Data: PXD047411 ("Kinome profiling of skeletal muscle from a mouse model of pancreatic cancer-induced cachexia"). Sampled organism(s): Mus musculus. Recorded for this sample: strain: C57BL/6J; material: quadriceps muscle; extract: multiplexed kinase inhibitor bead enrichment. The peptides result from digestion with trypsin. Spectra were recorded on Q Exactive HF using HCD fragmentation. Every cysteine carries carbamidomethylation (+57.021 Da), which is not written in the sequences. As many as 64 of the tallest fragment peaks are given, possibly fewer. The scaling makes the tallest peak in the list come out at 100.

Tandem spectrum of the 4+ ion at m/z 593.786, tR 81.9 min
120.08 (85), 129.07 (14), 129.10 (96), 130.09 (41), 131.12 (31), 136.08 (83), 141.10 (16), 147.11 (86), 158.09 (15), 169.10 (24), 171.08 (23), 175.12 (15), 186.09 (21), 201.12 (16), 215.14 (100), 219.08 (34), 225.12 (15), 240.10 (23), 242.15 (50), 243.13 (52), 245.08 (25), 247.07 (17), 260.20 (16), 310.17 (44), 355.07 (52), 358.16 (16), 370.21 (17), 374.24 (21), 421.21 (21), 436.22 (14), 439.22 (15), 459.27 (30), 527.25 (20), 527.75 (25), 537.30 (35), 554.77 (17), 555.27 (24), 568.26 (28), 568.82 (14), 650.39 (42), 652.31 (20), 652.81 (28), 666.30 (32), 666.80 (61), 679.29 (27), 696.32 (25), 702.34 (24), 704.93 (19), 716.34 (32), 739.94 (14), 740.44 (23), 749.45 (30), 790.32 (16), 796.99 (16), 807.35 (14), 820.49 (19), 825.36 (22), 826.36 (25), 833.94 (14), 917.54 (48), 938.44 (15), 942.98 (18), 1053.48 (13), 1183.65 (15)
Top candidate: IEDMAMM(ox)THLHEPAVLYNLK
Est. probability: 40%
Also possible: IEDMAM(ox)MTHLHEPAVLYNLK (40%); IEDM(ox)AMMTHLHEPAVLYNLK (20%)
Localization is not certain.
Ion assignments (best match): y1-H2O (129.10); y1-NH3 (130.09); immonium Y (136.08); y1 (147.11); a2 (215.14); b2-H2O (225.12); b2 (243.13); y2 (260.20); b3 (358.16); y3 (374.24); y8^2 (459.27); y4 (537.30); y5 (650.39); y6 (749.45); y7 (820.49); y8 (917.54); y10 (1183.65)